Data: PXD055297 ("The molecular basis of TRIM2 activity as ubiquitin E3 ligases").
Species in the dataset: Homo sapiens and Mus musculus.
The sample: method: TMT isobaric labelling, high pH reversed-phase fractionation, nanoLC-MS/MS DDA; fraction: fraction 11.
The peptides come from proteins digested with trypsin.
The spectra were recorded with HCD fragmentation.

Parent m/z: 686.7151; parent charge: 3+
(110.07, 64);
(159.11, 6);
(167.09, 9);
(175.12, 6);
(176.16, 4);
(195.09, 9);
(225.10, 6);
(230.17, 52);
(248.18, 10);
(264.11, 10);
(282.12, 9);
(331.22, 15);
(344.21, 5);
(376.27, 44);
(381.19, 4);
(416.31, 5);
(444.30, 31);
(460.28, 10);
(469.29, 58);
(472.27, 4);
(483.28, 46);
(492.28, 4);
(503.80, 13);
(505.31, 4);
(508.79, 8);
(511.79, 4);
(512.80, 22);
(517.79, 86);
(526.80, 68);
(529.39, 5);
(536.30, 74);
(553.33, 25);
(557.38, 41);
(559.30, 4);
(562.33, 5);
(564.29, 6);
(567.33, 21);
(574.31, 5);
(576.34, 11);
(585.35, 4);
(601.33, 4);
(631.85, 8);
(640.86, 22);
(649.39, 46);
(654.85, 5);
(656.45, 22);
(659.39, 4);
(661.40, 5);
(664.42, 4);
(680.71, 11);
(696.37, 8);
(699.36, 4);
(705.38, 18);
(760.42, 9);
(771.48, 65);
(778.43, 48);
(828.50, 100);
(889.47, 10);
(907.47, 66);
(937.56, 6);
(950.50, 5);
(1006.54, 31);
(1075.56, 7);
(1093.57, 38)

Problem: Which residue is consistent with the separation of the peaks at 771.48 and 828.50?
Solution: The two peaks differ by 57.02; this matches glycine (G), residue mass 57.02.

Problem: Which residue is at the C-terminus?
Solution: K = lysine.

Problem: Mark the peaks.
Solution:
y1 +K[TMT6plex]	376.27
y2 +C[Carbamidomethyl]	536.30
y3 +L	649.39
y4 +E	778.43
y5 +E	907.47
y6 +V	1006.54
y7 +S	1093.57
b1 +[TMT6plex]-T	331.22
b2 +I	444.30
b3 +I	557.38
b4 +V	656.45
b5 +D	771.48
b6 +G	828.50
b7++ +H	483.28
b8++ +S	526.80
b9++ +V	576.34
b10++ +E	640.86
b11++ +E	705.38
y4-H2O	760.42
y5-H2O	889.47
y7-H2O	1075.56
b8-H2O++	517.79
b9-H2O++	567.33
b10-H2O++	631.85
b11-H2O++	696.37
a2	416.31
a3	529.39
p-H2O+++	680.71
int GH-CO	167.09
int GH	195.09
int HS	225.10
int GHS-H2O	264.11
int GHS	282.12
int GHSV	381.19
H immonium	110.07
tag ion	230.17

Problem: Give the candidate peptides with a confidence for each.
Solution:
1) [TMT6plex]-TIIVDGHSVEELC[Carbamidomethyl]K[TMT6plex] [99%]